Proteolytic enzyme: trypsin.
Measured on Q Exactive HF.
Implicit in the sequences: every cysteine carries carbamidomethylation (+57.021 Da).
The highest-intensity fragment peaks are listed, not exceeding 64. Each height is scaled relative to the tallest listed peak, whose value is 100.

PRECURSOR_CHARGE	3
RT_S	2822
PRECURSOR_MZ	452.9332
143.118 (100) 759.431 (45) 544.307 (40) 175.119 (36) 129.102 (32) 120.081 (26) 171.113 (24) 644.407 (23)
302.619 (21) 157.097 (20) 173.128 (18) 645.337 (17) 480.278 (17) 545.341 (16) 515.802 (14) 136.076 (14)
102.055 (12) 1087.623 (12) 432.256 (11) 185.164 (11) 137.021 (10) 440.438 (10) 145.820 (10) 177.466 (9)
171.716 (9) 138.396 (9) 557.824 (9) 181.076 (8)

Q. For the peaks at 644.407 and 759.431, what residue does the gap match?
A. Subtraction gives 115.024, which matches the residue mass of aspartate (D) (115.027).

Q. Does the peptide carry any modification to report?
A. Negative.

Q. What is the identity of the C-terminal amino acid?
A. The residue is arginine (R).

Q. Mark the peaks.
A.
* 175.119 = y1
* 432.256 = y3
* 545.341 = y4
* 644.407 = y5
* 759.431 = y6
* 480.278 = y8²⁺
* 515.802 = y9²⁺
* 1087.623 = y10
* 544.307 = y10²⁺
* 171.113 = b2
* 143.118 = a2
* 129.102 = int. VG-CO
* 157.097 = int. VG
* 102.055 = E immonium

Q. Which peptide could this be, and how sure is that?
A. GIVGASLDVIKER (high)

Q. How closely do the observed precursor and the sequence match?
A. m/z (calc) = 452.9330; error = +0.4 ppm.

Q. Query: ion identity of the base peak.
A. At m/z 143.118: a2, corresponding to the first 2 residues (GI), charge 1+, minus CO.

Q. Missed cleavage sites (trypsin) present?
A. 1, located after K11.

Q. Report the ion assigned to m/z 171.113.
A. That's b2 at m/z 171.113, in other words the first 2 residues (GI), charge 1+.